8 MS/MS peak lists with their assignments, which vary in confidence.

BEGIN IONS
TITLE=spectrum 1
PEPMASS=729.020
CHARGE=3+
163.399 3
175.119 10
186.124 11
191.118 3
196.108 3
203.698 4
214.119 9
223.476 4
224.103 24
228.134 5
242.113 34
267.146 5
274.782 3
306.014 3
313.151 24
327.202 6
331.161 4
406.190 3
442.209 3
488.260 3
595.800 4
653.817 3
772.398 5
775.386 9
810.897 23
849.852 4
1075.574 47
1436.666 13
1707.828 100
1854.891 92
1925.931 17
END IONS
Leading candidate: GTTAFSALMDDFRANVAQNR, 0.99
Mods: none | Matched intensity: 84% | Protein match: Uncharacterized protein (NVIE_027770, A0A060HKL0) | Protein positions: 2-21 | Observed mass: 2184.038 Da
Fragment ions: 175.119 = y(1), 488.260 = y(4), 772.398 = y(7), 1075.574 = y(9), 595.800 = y(10)++, 1436.666 = y(12), 775.386 = y(13)++, 810.897 = y(14)++, 1707.828 = y(15), 1854.891 = y(16), 1925.931 = y(17), 331.161 = b(4), 242.113 = b(3)-H2O, 313.151 = b(4)-H2O, 186.124 = NV-CO internal, 214.119 = NV internal

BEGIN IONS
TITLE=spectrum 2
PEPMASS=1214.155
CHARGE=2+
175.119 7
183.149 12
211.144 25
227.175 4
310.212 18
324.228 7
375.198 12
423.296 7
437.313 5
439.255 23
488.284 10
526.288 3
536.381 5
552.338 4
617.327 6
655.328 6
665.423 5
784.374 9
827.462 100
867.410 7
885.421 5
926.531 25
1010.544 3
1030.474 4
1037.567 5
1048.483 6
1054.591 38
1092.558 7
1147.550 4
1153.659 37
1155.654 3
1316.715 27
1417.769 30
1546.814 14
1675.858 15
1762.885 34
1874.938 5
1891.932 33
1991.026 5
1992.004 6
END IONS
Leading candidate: LLPLVESEETYVQVPIEIAER, 0.99
Mods: none | Matched intensity: 90% | Protein match: Putative FAD-dependent, fixCX-like electron-transfer flavoprotein (fixC, A0A060HIH7) | Protein positions: 507-527 | Observed mass: 2426.295 Da
Fragment ions: 175.119 = y(1), 375.198 = y(3), 488.284 = y(4), 617.327 = y(5), 827.462 = y(7), 926.531 = y(8), 1054.591 = y(9), 1153.659 = y(10), 1316.715 = y(11), 1417.769 = y(12), 1546.814 = y(13), 1675.858 = y(14), 1762.885 = y(15), 1891.932 = y(16), 227.175 = b(2), 324.228 = b(3), 437.313 = b(4), 536.381 = b(5), 665.423 = b(6), 1010.544 = b(9), 1037.567 = y(9)-NH3, 1092.558 = y(19)-NH3++, 183.149 = LP-CO internal, 211.144 = LP internal, 310.212 = PLV internal, 423.296 = LPLV internal, 439.255 = PLVE internal, 526.288 = PLVES internal, 655.328 = PLVESE internal

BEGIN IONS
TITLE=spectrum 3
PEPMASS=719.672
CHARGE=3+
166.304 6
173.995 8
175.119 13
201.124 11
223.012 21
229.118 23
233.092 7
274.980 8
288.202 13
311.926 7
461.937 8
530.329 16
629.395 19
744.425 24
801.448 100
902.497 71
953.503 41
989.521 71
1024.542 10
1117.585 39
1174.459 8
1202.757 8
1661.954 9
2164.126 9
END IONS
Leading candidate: IDYDSMDSLGASTGDVIEIR, 0.99
Mods: none | Matched intensity: 73% | Protein match: AAA family ATPase, CDC48 subfamily protein (cdc48-6, A0A060HU21) | Protein positions: 25-44 | Observed mass: 2155.994 Da
Fragment ions: 175.119 = y(1), 288.202 = y(2), 530.329 = y(4), 629.395 = y(5), 744.425 = y(6), 801.448 = y(7), 902.497 = y(8), 989.521 = y(9), 1117.585 = y(11), 229.118 = b(2), 201.124 = a(2)

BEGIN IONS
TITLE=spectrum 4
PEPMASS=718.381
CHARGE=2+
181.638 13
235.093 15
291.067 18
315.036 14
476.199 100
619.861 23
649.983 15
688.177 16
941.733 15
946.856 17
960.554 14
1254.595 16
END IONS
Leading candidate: LNHVKPLASPGSSE, 0.60 / anything else, 0.40
Observed mass: 1434.747 Da
Fragment ions: 235.093 = y(2), 476.199 = y(5), 960.554 = b(9)

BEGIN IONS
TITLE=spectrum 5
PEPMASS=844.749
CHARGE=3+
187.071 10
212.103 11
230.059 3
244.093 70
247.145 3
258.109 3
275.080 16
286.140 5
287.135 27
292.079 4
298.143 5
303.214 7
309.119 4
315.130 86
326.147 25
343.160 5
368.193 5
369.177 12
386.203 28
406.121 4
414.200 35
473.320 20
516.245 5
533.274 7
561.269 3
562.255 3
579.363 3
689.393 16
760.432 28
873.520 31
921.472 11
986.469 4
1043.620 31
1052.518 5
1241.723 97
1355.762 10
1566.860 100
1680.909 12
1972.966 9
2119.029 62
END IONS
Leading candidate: GADAVFMC[Carbamidomethyl]NPNNPTGLLATDAVRK, 0.99
Mods: carbamidomethylation on C8 | Matched intensity: 91% | Protein match: Aminotransferase (NVIE_024330, A0A060HMI5) | Protein positions: 143-166 | Observed mass: 2531.225 Da
Fragment ions: 303.214 = y(2), 473.320 = y(4), 689.393 = y(6), 760.432 = y(7), 873.520 = y(8), 1043.620 = y(10), 1241.723 = y(12), 1355.762 = y(13), 1566.860 = y(15), 1680.909 = y(16), 2119.029 = y(19), 244.093 = b(3), 315.130 = b(4), 414.200 = b(5), 561.269 = b(6), 287.135 = a(4), 386.203 = a(5), 533.274 = a(6), 187.071 = AD internal, 212.103 = NP internal, 247.145 = VF internal, 258.109 = ADA internal, 275.080 = C[Carbamidomethyl]N internal, 286.140 = DAV internal, 292.079 = MC[Carbamidomethyl] internal, 326.147 = NPN internal, 406.121 = MC[Carbamidomethyl]N internal

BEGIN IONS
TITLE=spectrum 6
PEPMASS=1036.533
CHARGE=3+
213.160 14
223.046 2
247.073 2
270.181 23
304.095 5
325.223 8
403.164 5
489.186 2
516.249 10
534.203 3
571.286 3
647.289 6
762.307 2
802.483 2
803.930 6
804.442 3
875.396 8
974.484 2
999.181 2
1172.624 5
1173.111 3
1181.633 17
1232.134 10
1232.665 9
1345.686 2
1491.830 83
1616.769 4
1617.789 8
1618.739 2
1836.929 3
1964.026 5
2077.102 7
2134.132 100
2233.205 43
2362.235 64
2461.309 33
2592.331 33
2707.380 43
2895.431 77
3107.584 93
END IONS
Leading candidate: LVGMDMVEVGLKNDDYREGALATQTLLR, 0.90
Mods: none | Matched intensity: 92% | Protein match: Putative agmatinase (NVIE_016870, A0A060HS16) | Protein positions: 236-263 | Observed mass: 3106.577 Da
Fragment ions: 802.483 = y(7), 1491.830 = y(13), 803.930 = y(14)++, 1964.026 = y(17), 2077.102 = y(18), 2134.132 = y(19), 2233.205 = y(20), 2362.235 = y(21), 1181.633 = y(21)++, 2461.309 = y(22), 2592.331 = y(23), 2707.380 = y(24), 2895.431 = y(26), 213.160 = b(2), 270.181 = b(3), 516.249 = b(5), 647.289 = b(6), 875.396 = b(8), 1616.769 = b(15), 1172.624 = y(21)-H2O++, 1173.111 = y(21)-NH3++, 1345.686 = y(24)-NH3++, 3107.584 = precursor, 247.073 = MD internal, 304.095 = GMD internal, 403.164 = VGMD internal

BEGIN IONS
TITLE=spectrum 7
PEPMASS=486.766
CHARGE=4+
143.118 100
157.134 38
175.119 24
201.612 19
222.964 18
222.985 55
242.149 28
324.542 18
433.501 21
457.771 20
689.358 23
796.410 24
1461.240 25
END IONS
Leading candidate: IAGLASELKDEKDTAVQR, 0.60 / anything else, 0.40
Observed mass: 1943.035 Da
Fragment ions: 175.119 = y(1), 689.358 = y(6), 242.149 = b(3), 157.134 = a(2)

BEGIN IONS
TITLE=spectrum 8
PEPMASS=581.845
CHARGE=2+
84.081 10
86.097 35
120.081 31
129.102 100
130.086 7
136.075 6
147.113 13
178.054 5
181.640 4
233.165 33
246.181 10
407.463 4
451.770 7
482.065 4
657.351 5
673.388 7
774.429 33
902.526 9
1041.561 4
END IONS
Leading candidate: FLKTGDAAIVK, 0.99
Mods: none | Matched intensity: 90% | Protein match: Elongation factor 1-alpha (ef1a, A0A060HQ54) | Protein positions: 380-390 | Observed mass: 1161.675 Da
Fragment ions: 147.113 = y(1), 246.181 = y(2), 673.388 = y(7), 774.429 = y(8), 902.526 = y(9), 451.770 = y(9)++, 129.102 = y(1)-H2O, 130.086 = y(1)-NH3, 233.165 = a(2), 84.081 = K-NH3 immonium, 86.097 = L/I immonium, 120.081 = F immonium

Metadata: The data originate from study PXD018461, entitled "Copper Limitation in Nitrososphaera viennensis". Organism(s): Nitrososphaera viennensis EN76. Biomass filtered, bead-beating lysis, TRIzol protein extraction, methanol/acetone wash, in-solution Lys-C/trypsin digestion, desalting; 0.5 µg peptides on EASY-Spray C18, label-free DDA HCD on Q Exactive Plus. Digestion protease: trypsin. Instrument for these spectra: Q Exactive Plus. Multiply charged fragments may be listed at their singly charged m/z, since the data were charge-deconvoluted.